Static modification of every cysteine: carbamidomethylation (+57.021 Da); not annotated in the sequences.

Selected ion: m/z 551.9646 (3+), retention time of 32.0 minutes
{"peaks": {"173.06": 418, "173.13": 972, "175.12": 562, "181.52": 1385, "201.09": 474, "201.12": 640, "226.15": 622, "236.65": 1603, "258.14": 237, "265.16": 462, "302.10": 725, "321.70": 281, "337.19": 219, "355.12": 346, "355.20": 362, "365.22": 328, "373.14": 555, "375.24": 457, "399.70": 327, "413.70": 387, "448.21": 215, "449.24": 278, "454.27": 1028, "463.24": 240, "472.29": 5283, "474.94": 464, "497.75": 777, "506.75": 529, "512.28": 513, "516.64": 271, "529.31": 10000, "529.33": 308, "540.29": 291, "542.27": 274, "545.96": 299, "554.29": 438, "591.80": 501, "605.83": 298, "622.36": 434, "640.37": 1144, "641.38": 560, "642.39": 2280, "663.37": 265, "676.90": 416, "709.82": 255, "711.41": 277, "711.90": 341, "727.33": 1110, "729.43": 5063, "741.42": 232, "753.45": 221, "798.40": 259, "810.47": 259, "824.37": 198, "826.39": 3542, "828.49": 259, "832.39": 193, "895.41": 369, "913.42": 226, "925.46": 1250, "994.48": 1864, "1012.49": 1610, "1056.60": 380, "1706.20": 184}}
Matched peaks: 529.31 [y(5)], 472.29 [y(4)], 729.43 [y(7)], 826.39 [b(8)], 642.39 [y(6)], 994.48 [b(10)-H2O], 1012.49 [b(10)], 236.65 [y(4)(2+)], 925.46 [b(9)], 640.37 [int PKEVVS], 727.33 [b(7)], 454.27 [int PKEV], 173.13 [int SL-CO], 497.75 [b(10)-H2O(2+)], 302.10 [b(3)], 201.12 [int SL], 226.15 [int PK], 175.12 [y(1)], 641.38 [y(12)(2+)], 373.14 [b(4)], 506.75 [b(10)(2+)], 512.28 [y(5)-NH3], 591.80 [b(12)(2+)], 201.09 [int EA], 265.16 [y(5)(2+)], 375.24 [y(3)], 554.29 [b(11)-H2O(2+)], 173.06 [b(2)], 676.90 [y(13)(2+)], 413.70 [b(8)(2+)], 1056.60 [y(10)], 355.20 [int PKE], 355.12 [b(4)-H2O], 365.22 [y(7)(2+)], 545.96 [prec-H2O(3+)], 321.70 [y(6)(2+)], 711.41 [y(7)-H2O], 798.40 [a(8)], 828.49 [y(8)], 463.24 [b(9)(2+)], 258.14 [int KE], 741.42 [y(14)(2+)], 337.19 [int PKE-H2O]
Suggested sequence: GDEAPKEVVSLGPTVR 99%
PTMs: none
Theoretical neutral mass: 1652.8733 Da
Precursor mass error: -0.8 ppm
Matched intensity: 88%
From protein: Small ribosomal subunit protein uS11 (RPS14, P46295)
Position in protein: 9-24
Taxon: Chlamydomonas reinhardtii
Precursor neutral mass: 1652.872 Da
Stretches of unproven order: G1-D2, P5-K6, T14-V15

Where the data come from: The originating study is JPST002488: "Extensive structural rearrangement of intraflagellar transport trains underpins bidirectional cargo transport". Taxonomy: Chlamydomonas reinhardtii. The sample: strain: CC-4422 (dhc1b-3, mt+); genotype: dhc1b-3 temperature-sensitive dynein-2 heavy chain mutant; material: cilia; treatment: 34 °C for 10 hours, in situ DSSO cross-linking; medium: Tris-acetate-phosphate (TAP); extract: DSSO cross-linked peptides, size exclusion chromatography fraction; fraction: SEC C4. Digest: trypsin. Data were collected on Orbitrap Eclipse.